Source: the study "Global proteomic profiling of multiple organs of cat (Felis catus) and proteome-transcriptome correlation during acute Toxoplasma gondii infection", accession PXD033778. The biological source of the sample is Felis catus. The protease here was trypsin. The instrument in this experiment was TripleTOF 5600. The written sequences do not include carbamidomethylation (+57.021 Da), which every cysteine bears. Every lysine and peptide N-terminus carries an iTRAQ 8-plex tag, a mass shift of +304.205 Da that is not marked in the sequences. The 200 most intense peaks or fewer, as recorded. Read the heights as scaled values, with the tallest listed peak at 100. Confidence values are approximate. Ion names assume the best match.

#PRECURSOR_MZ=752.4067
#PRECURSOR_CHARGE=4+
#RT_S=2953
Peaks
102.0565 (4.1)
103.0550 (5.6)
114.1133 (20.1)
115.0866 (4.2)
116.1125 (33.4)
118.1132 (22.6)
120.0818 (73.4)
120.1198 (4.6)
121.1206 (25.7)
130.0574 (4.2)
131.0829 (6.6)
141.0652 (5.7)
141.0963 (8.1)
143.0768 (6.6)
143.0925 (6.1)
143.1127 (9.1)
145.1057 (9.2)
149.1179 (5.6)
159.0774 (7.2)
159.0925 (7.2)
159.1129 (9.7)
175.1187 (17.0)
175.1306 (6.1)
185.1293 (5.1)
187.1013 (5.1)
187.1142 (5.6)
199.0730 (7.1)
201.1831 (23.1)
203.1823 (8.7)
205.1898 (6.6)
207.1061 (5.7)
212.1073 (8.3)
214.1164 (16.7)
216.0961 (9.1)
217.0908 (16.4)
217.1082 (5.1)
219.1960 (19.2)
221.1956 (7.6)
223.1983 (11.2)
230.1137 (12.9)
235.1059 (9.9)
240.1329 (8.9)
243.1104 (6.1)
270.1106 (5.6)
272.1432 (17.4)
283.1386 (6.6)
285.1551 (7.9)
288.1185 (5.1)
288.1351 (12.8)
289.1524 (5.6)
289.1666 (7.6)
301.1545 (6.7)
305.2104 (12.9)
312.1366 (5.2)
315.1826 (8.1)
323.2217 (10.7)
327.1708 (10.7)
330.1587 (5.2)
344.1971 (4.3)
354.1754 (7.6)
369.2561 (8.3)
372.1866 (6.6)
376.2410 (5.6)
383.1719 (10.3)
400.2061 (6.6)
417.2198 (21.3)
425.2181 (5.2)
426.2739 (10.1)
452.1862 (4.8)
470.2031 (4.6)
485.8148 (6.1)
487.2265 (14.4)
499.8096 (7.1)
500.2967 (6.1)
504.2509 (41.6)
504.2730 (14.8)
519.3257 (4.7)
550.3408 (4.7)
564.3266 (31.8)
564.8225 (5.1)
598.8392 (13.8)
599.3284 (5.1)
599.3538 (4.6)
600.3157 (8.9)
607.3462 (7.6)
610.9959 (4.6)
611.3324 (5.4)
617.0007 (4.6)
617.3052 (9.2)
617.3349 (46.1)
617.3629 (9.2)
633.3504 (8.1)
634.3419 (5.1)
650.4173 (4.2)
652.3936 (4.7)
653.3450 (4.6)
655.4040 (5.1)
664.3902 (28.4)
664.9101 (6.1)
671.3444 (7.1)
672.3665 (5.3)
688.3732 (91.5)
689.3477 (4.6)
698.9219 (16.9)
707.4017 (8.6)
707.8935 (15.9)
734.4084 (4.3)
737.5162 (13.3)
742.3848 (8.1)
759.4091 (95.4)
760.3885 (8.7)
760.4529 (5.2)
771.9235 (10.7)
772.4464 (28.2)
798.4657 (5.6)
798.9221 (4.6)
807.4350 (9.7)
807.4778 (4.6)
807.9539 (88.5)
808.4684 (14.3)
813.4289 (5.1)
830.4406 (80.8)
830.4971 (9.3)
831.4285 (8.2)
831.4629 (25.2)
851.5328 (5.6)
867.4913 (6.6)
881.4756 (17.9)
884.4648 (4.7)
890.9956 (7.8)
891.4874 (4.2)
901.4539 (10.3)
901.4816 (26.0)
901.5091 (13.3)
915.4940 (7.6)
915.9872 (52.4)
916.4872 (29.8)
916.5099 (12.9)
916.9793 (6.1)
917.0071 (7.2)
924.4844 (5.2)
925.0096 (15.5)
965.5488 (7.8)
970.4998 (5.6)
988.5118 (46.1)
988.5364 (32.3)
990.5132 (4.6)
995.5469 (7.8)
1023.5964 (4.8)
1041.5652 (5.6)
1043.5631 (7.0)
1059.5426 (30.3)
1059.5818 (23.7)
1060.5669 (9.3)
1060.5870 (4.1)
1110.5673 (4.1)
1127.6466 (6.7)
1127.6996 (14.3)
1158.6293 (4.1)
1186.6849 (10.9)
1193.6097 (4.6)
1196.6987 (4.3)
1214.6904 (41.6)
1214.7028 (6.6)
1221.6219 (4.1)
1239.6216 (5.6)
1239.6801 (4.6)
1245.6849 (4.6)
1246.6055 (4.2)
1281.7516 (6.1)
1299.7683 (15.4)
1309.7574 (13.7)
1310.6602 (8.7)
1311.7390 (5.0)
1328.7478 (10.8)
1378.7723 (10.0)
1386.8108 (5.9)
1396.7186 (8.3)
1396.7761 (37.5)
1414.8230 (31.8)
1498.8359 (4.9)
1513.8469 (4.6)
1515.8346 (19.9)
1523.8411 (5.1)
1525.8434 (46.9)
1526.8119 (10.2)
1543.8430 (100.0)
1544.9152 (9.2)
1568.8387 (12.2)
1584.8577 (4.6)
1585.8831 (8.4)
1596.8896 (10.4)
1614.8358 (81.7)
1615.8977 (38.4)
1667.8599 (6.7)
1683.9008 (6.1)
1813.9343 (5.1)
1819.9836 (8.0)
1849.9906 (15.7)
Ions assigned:
175.12	y1
289.17	y2
417.22	y3
504.25	y4
617.33	y5
688.37	y6
759.41	y7
830.44	y8
901.48	y9
988.51	y10
1059.54	y11
1158.63	y12
737.52	b1
369.26	b1^2
426.27	b2^2
499.81	b3^2
1127.65	b4
564.33	b4^2
1214.69	b5
664.39	b6^2
1414.82	b7
1543.84	b8
772.45	b8^2
807.95	b9^2
881.48	b10^2
925.01	b11^2
487.23	y4-NH3
599.33	y5-H2O
600.32	y5-NH3
671.34	y6-NH3
742.38	y7-NH3
813.43	y8-NH3
884.46	y9-NH3
970.50	y10-H2O
831.43	y17-H2O^2
1196.70	b5-H2O
598.84	b5-H2O^2
1309.76	b6-H2O
1396.78	b7-H2O
1525.84	b8-H2O
1526.81	b8-NH3
1596.89	b9-H2O
915.99	b11-H2O^2
965.55	b12-H2O^2
1386.81	a7
141.07	int(AS-H2O)
159.08	int(AS)
185.13	int(AL)
214.12	int(AAA)
216.10	int(SQ)
230.11	int(ASA)
235.11	int(FS)
243.11	int(QN)
285.16	int(AAAA)
288.12	int(SEA)
305.21	whole tag
114.11	tag reporter
116.11	tag reporter
118.11	tag reporter
120.12	tag reporter
121.12	tag reporter
916.49	b11-H2O^2 iso1
Rank 1: KNFESLSEAFSVASAAAALSQNR
Estimated confidence: very strong
Mods: only the fixed ones | Error: -1.8 ppm | Cleavages seen: 22 of 22 | Source protein: Dolichyl-diphosphooligosaccharide--protein glycosyltransferase subunit 2 (RPN2, A0ABI8AH34) | Protein positions: 286-308 | Residues the ladder does not order: none